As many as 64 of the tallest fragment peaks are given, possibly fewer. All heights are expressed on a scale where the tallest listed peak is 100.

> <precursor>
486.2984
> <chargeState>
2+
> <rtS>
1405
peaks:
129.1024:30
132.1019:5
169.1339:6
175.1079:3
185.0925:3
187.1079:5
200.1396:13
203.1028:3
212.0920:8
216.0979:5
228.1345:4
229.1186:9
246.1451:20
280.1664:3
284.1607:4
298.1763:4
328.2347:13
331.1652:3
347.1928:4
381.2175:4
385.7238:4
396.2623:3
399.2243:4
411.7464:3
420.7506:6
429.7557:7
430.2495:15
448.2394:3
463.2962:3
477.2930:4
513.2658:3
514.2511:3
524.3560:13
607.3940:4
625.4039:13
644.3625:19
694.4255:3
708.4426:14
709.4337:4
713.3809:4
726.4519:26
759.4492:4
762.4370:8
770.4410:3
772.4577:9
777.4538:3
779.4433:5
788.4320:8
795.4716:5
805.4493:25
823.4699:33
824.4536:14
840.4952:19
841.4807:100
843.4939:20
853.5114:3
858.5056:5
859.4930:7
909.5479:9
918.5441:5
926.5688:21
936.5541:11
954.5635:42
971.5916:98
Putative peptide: KAKPVTTNL
Certainty: 0.99
Alternative assignments: nothing close
Modified residues: none; Chemical formula: C43H78N12O13; Theoretical neutral mass: 970.5811 Da; Mass error: +1.1 ppm; Matched intensity: 48%; Bond coverage: 7 of 8; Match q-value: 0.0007; Protein match: Ribosomal biogenesis factor (RBIS, Q8N0T1); Observed mass: 970.582 Da; Residues the ladder does not order: P4-V5
Assigned peaks: 132.1019 -> y1+ | 200.1396 -> b2+ | 228.1345 -> y2-H2O+ | 229.1186 -> y2-NH3+ | 246.1451 -> y2+ | 280.1664 -> internal PVT-H2O | 298.1763 -> internal PVT | 328.2347 -> b3+ | 347.1928 -> y3+ | 396.2623 -> internal AKPV | 399.2243 -> internal PVTT | 411.7464 -> b8-H2O++ | 420.7506 -> b8++ | 448.2394 -> y4+ | 477.2930 -> precursor-H2O++ | 513.2658 -> internal PVTTN | 524.3560 -> b5+ | 607.3940 -> b6-H2O+ | 625.4039 -> b6+ | 644.3625 -> y6+ | 708.4426 -> b7-H2O+ | 726.4519 -> b7+ | 772.4577 -> y7+ | 823.4699 -> b8-NH3+ | 840.4952 -> b8+ | 843.4939 -> y8+ | 971.5916 -> precursor+

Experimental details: The sample material stems from Homo sapiens. Sample details: material: primary tumor tissue (colon); clinical group: colorectal adenocarcinoma; extract: HLA class I peptides (W6/32 immunoprecipitation). A protease was not used on the sample before the peptides were measured. The instrument used was Orbitrap Ascend.